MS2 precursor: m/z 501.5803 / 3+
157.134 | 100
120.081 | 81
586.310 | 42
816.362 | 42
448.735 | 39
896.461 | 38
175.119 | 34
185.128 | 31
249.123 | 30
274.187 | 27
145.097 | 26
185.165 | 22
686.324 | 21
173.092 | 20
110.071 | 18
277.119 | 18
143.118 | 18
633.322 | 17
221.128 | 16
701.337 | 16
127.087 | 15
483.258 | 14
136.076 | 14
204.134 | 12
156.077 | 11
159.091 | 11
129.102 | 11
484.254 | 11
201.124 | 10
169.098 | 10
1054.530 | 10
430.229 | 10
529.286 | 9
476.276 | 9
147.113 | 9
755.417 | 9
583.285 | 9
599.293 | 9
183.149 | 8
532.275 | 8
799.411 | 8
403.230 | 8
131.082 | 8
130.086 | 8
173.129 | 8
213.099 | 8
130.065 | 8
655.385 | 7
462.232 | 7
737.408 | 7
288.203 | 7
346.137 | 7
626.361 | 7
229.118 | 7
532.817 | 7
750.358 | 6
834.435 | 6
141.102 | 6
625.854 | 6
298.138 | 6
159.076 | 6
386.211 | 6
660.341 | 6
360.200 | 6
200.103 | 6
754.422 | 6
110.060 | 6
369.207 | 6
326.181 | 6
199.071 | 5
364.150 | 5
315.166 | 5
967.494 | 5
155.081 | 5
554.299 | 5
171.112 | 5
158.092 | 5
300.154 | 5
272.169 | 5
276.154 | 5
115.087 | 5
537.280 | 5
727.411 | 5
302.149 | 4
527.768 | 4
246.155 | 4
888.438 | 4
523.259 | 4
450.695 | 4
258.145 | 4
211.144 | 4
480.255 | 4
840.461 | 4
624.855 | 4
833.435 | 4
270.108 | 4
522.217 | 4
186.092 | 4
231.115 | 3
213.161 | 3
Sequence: ATFESAPLSHWEK - near certain
Elemental formula: C69H99N17O21 | Calculated mass: 1501.7201 Da | Bonds covered: 10 of 12 | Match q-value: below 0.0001 | Species: Frankia alni | Residues whose order the peaks leave open: A1-T2, F3-E4
Peak annotations: 110.071 -> Imm-H | 120.081 -> Imm-F | 129.102 -> y1-H2O+ | 130.086 -> y1-NH3+ | 145.097 -> a2+ | 147.113 -> y1+ | 155.081 -> b2-H2O+ | 159.091 -> Imm-W | 173.092 -> b2+ | 258.145 -> y2-H2O+ | 276.154 -> y2+ | 300.154 -> y4++ | 302.149 -> b3-H2O+ | 346.137 -> internal FES-H2O | 364.150 -> internal FES | 448.735 -> y7++ | 462.232 -> y3+ | 484.254 -> y8++ | 527.768 -> y9++ | 583.285 -> y10-H2O++ | 599.293 -> y4+ | 686.324 -> y5+ | 750.358 -> internal PLSHWE | 799.411 -> y6+ | 896.461 -> y7+ | 967.494 -> y8+ | 1054.530 -> y9+
Looks chimeric with: QARPTISLTELDR (3+), giving 175.119 -> y1+ | 200.103 -> b2+ | 403.230 -> y3+ | 532.275 -> y4+ | 633.322 -> y5+ | 754.422 -> b7+ | 833.435 -> y7+

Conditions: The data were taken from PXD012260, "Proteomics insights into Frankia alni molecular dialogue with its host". Organism of origin: Frankia alni ACN14a. Recorded for this sample: strain: ACN14a. The digest was prepared with trypsin. The instrument used was Q Exactive.